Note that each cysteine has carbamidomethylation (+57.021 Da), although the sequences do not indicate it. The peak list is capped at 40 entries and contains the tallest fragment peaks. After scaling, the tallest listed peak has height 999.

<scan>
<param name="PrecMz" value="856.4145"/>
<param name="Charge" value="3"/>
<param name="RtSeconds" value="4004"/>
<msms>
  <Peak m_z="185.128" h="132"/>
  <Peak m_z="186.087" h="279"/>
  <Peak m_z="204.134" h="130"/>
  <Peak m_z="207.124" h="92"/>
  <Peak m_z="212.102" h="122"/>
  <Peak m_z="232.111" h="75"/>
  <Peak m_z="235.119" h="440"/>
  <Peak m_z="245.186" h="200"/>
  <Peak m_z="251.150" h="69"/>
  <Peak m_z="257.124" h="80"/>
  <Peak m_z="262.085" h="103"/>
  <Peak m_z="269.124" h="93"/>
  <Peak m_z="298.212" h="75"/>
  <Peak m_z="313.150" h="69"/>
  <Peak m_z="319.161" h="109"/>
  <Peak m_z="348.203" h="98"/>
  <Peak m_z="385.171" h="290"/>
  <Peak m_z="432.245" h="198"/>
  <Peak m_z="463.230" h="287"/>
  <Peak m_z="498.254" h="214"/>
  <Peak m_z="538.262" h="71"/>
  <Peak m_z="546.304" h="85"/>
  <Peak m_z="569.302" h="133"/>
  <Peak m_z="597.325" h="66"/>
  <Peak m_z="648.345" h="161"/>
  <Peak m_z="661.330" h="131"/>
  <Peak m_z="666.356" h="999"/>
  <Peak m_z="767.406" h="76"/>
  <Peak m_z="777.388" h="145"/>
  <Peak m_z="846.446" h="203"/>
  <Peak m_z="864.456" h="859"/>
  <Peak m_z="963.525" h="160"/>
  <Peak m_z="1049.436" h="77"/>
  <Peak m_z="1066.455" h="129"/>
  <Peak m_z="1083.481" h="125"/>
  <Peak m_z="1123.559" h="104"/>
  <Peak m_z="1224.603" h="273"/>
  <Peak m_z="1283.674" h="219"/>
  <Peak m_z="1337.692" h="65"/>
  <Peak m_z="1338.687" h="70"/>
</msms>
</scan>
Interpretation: ANAGPNTNGSQAFITCVPTPHLDGK
Confidence: secure
Modified residues: only the fixed ones | Chemical formula: C109H171N33O37S | Precursor error: -0.7 ppm | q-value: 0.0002 | From protein: Peptidyl-prolyl cis-trans isomerase CPR6 (CPR6, P53691) | Neutral mass: 2566.222 Da | Order not shown by the fragments: A1-N2, G4-A12, G24-K25
Fragment annotation: b2 (186.09), y2 (204.13), internal PH-CO (207.12), internal PN (212.10), internal PH (235.12), internal HL (251.15), b3 (257.12), internal TC (262.09), internal GPN (269.12), internal PNT (313.15), y3 (319.16), internal PHL (348.20), y4 (432.25), internal PHLD (463.23), internal PTPHL (546.30), y5 (569.30), y6-H2O (648.35), internal PTPHLD (661.33), y6 (666.36), y7 (767.41), y8-H2O (846.45), y8 (864.46), y9 (963.53), b12-NH3 (1066.46), b12 (1083.48), y10 (1123.56), y11 (1224.60), y12 (1337.69), y12 isotope (1338.69)

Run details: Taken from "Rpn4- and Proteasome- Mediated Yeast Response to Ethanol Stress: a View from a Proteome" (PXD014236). The sample analysed here came from Saccharomyces cerevisiae. Cleaved with trypsin. For these measurements the instrument was Q Exactive HF.